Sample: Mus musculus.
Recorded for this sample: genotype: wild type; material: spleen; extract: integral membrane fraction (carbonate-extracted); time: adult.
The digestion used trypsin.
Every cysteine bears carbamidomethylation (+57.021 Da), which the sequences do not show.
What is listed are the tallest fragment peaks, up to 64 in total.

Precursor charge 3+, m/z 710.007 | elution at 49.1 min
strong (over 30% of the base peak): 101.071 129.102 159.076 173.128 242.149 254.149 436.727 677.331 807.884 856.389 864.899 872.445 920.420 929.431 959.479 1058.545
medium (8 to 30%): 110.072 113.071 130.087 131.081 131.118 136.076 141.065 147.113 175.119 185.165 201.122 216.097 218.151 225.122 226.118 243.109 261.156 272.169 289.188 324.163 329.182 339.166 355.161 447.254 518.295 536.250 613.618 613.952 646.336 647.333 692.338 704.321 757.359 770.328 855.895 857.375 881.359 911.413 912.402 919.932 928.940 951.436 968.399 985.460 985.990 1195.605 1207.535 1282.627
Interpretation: ASLQNTCASHVSPQEATQAK - 99%
Modified residues: only the fixed ones
Elemental formula: C86H142N28O33S
Monoisotopic mass: 2127.0015 Da
Share of listed intensity explained: 74%
Bonds covered: 16 of 19
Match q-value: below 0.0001
Source protein: Coiled-coil domain-containing protein 69 (Ccdc69, Q3TCJ8)
Residues whose order the peaks leave open: A1-S2, P13-Q14, T17-Q18
Identified fragments: 147.113: y1, 218.151: y2, 447.254: y4, 518.295: y5, 647.333: y6, 872.445: y8, 436.727: y8 2+, 959.479: y9, 1058.545: y10, 1195.605: y11, 1282.627: y12, 677.331: y13 2+, 757.359: y14 2+, 807.884: y15 2+, 864.899: y16 2+, 928.940: y17 2+, 985.460: y18 2+, 159.076: b2, 129.102: y1-H2O, 130.087: y1-NH3, 201.122: y2-NH3, 329.182: y3-NH3, 855.895: y16-H2O 2+, 856.389: y16-NH3 2+, 919.932: y17-H2O 2+, 920.420: y17-NH3 2+, 141.065: b2-H2O, 254.149: b3-H2O, 131.081: a2, 704.321: parent-NH3 3+, 216.097: int NT, 226.118: int PQ, 242.149: int LQ, 243.109: int QN, 355.161: int PQE, 101.071: imm(Q), 110.072: imm(H)